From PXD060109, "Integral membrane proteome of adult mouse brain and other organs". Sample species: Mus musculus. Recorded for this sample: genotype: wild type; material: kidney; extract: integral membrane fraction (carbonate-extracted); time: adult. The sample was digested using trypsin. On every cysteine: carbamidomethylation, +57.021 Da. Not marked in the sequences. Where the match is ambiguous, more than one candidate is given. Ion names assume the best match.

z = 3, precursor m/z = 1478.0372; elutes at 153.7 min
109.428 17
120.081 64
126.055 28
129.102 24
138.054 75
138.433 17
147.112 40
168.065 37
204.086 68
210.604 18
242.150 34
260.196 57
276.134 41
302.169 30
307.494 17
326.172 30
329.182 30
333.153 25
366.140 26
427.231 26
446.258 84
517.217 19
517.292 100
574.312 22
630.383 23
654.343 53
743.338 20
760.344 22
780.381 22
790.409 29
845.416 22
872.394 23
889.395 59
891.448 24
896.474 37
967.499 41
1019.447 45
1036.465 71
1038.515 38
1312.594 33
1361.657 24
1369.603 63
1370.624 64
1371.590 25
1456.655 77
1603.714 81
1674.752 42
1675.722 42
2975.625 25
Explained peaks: 120.081 -> Imm-F; 129.102 -> y(1)-H2O; 147.112 -> y(1); 242.150 -> b(2); 260.196 -> y(2); 276.134 -> int FQ; 326.172 -> int PEV; 329.182 -> int SQL; 333.153 -> int NAF; 427.231 -> b(4); 446.258 -> y(4); 517.292 -> y(5); 630.383 -> y(6); 654.343 -> int PEVSQL; 743.338 -> b(7)-NH3; 760.344 -> b(7); 790.409 -> y(7); 872.394 -> b(8)-NH3; 889.395 -> b(8); 891.448 -> y(8); 1019.447 -> b(9)-NH3; 1036.465 -> b(9); 1038.515 -> y(9); 1312.594 -> y(12); 1361.657 -> b(12); 1369.603 -> y(13); 1456.655 -> y(14); 1603.714 -> y(15); 1674.752 -> y(16)
Peptide matches: {"LQNAFDAEFPEVSQLIEAIFQGYFAFSGGGCFTCIAGELK": 0.90}
Molecular formula: C203H295N47O61S2; Mass error: +0.7 ppm; Explained intensity: 66%; Protein match: Solute carrier family 7 member 13 (Slc7a13, Q91WN3); Location: 195-234; Organism: Mus musculus; Observed mass: 4431.090 Da